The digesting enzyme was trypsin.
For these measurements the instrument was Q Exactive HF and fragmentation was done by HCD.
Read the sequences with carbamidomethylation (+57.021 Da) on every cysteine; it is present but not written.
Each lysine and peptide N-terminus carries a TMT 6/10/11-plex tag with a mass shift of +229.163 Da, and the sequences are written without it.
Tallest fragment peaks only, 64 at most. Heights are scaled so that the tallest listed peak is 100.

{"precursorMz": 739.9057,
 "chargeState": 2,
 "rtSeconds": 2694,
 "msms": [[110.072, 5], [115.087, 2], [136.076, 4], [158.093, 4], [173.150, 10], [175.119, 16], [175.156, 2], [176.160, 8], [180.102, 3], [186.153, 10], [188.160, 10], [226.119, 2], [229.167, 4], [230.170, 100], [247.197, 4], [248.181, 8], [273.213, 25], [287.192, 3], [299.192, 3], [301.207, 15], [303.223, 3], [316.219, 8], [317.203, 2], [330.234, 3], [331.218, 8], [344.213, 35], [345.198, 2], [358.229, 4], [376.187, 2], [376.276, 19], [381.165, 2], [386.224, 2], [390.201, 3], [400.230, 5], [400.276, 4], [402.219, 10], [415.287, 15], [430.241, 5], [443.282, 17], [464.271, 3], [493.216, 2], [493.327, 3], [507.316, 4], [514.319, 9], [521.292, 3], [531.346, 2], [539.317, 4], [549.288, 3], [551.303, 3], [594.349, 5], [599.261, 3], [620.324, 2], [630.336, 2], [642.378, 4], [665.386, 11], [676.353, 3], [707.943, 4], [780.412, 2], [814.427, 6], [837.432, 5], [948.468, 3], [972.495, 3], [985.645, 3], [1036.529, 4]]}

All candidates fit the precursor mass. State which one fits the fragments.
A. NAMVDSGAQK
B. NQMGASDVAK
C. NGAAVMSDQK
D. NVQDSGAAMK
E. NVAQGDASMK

Candidate E. Tally of matched b and y ions: 2 for A, 2 for B, 4 for C, 6 for D and 13 for E.

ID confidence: high
Peak annotations:
230.170  tag ion
344.213  b1
376.276  y1
443.282  b2
415.287  a2
665.386  y4
514.319  b3
316.219  a1
814.427  b6
594.349  y3
837.432  y6
507.316  y2
1036.529  y8
642.378  b4
948.468  y7-NH3
972.495  b8
780.412  y5